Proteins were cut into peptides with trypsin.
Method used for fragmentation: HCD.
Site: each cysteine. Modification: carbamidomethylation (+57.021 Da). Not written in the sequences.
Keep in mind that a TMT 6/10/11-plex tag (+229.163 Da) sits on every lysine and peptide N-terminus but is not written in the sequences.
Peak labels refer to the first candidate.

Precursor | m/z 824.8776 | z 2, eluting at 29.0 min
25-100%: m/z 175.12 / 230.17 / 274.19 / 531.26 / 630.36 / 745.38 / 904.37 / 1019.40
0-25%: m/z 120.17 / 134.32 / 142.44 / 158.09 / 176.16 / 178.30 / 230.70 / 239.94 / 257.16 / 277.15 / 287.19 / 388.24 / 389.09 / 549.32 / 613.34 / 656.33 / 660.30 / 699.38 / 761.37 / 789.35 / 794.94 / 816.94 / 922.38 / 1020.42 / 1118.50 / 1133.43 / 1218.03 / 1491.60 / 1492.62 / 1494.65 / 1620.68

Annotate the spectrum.
158.09 y1-NH3; 175.12 y1; 230.17 intact tag; 257.16 y2-NH3; 274.19 y2; 287.19 b1; 388.24 a2; 531.26 b3; 613.34 y5-NH3; 630.36 y5; 660.30 b4; 745.38 y6; 789.35 b5; 904.37 b6; 1019.40 b7; 1118.50 y9; 1133.43 b8

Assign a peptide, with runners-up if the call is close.
GEDEEDN(+0.98)NLEVR (firm)

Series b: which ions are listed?
b1, b3, b4, b5, b6, b7 and b8.

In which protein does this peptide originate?
Dolichyl-diphosphooligosaccharide--protein glycosyltransferase subunit 1 (Rpn1, Q91YQ5, Mus musculus), residues 91 to 102.

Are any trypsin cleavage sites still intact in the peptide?
No site was missed.